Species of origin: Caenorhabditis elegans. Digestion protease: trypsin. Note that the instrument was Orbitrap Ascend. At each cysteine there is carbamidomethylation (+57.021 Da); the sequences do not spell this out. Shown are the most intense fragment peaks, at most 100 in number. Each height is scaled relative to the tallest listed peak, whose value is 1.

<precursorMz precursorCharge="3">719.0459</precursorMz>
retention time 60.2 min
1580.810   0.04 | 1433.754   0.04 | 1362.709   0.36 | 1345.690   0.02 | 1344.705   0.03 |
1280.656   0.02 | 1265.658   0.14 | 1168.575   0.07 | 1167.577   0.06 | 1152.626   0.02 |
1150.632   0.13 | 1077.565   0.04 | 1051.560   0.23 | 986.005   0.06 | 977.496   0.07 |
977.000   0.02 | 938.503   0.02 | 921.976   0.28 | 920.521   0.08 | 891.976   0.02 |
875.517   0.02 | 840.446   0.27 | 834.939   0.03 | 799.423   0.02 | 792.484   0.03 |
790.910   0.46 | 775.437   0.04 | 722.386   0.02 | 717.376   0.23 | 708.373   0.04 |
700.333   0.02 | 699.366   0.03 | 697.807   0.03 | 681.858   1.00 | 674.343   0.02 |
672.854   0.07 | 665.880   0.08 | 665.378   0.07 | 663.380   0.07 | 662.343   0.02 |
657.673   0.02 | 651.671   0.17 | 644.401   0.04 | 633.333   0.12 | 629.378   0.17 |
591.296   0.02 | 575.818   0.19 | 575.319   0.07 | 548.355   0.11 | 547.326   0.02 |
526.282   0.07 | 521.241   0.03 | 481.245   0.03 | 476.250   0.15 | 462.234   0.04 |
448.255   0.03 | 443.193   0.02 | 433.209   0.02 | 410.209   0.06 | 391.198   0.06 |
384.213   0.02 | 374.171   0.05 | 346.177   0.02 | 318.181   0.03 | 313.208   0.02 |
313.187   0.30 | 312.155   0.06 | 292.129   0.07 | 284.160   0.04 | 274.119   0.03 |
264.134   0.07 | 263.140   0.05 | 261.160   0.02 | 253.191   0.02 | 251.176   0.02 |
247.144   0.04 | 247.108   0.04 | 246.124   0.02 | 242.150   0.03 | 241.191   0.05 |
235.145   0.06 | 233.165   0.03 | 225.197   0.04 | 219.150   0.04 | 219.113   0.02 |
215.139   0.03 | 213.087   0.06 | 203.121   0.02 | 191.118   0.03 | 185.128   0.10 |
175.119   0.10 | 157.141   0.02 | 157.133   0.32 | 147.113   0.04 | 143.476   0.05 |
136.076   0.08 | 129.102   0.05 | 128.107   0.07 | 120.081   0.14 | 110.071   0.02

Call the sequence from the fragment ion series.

Precursor: m/z 719.0459; charge: 3+; neutral mass: 2154.116 Da.

y ions in order from the C-terminus, measured from water plus a proton (19.018):
y1 175.119: +156.101 = R
y? 548.355: +373.236 = a gap that this step does not resolve
y? 663.380: +115.025 = D
y? 920.521: +257.141 = possibly E + K, or R + T (order not shown)
y? 1051.560: +131.039 = M
y? 1150.632: +99.072 = V
y? 1265.658: +115.026 = D
y? 1362.709: +97.051 = P
y? 1433.754: +71.045 = A
y? 1580.810: +147.056 = F
Between the last y ion and the whole peptide (MH+): 574.31 = a gap that this step does not resolve

We read the b series from the N-terminus, starting from a proton (1.007):
b2 185.128: +184.121 = possibly A + L/I (order not shown)
b3 313.187: +128.059 = Q
b4 476.250: +163.063 = Y
b5 575.319: +99.069 = V
b6 722.386: +147.067 = F

So far the sequence reads <184.121>QYVFAPDVM<257.141>D<373.236>R, with masses in place of the unread parts.

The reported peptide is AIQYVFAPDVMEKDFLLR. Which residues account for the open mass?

184.121 Da is AI, whose residues add up to 184.121.
257.141 Da is EK, whose residues add up to 257.138.
373.236 Da is FLL, whose residues add up to 373.237.
The whole peptide comes to 2154.118 Da, against 2154.116 measured.

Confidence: near certain, 99%
Identified fragments:
  120.081 imm F
  136.076 imm Y
  157.133 a2
  175.119 y1
  185.128 b2
  191.118 int FA-CO
  213.087 int PD
  219.113 int FA
  219.150 int VF-CO
  233.165 int FL-CO
  235.145 int YV-CO
  242.150 int IQ
  247.144 int VF
  261.160 int FL
  263.140 int YV
  264.134 int QY-CO
  292.129 int QY
  312.155 int PDV
  313.187 b3
  318.181 int VFA
  391.198 int QYV
  410.209 int YVF
  443.193 int PDVM
  448.255 a4
  476.250 b4
  481.245 int YVFA
  526.282 y8 2+
  547.326 a5
  548.355 y4
  575.319 b5
  575.818 y9 2+
  633.333 y10 2+
  657.673 y16 3+
  663.380 y5
  672.854 y11-H2O 2+
  681.858 y11 2+
  700.333 int PDVMEK
  708.373 y12-H2O 2+
  717.376 y12 2+
  722.386 b6
  790.910 y13 2+
  840.446 y14 2+
  920.521 y7
  921.976 y15 2+
  977.000 y16-H2O 2+
  977.496 y16-NH3 2+
  986.005 y16 2+
  1051.560 y8
  1150.632 y9
  1265.658 y10
  1344.705 y11-H2O
  1345.690 y11-NH3
  1362.709 y11
  1433.754 y12
  1580.810 y13